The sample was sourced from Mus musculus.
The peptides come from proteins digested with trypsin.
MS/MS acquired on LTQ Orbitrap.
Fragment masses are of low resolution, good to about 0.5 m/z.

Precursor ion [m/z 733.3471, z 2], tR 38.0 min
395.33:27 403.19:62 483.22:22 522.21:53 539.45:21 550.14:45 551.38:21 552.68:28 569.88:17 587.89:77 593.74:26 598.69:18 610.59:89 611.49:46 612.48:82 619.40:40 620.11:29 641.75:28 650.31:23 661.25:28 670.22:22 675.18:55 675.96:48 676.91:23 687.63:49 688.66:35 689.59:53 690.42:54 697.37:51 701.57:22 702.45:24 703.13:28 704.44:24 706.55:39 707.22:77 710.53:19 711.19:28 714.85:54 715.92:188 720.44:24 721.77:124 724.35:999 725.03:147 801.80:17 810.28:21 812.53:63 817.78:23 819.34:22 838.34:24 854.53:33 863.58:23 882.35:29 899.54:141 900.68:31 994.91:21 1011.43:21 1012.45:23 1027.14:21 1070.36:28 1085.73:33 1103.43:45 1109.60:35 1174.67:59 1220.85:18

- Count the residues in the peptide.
  13 amino acid residues.

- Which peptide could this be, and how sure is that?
  QYAGFSTVEESNK(+6) - 0.99

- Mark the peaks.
  parent-H2O²⁺ 724.35
y8 899.54
y5 612.48
y11²⁺ 587.89
y7 812.53
b4-NH3 403.19
y11 1174.67
b8 854.53
y8+i 900.68

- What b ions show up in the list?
  b8.